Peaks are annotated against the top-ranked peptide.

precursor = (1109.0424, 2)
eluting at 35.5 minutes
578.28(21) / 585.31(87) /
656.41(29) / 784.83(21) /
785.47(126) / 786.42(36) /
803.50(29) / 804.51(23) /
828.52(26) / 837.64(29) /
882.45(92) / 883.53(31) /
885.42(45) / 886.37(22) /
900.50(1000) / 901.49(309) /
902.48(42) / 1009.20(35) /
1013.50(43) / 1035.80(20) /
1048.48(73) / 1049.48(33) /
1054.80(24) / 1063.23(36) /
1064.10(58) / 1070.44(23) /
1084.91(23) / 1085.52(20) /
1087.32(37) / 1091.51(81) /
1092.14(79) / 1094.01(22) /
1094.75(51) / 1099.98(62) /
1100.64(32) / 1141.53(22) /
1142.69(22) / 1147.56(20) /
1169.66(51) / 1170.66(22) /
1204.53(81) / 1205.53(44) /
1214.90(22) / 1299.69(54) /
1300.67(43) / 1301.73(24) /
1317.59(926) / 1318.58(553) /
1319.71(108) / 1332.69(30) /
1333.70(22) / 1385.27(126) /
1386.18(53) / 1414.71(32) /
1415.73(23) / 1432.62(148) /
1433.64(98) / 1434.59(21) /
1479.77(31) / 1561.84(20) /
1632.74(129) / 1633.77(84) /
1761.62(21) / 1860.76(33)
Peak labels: no ion series assigned
Interpretation: no peptide assigned
Precursor neutral mass: 2216.070 Da

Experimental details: The digestion used trypsin. Run on LTQ Orbitrap. Fragments were measured at unit resolution, so match them within 0.5 m/z.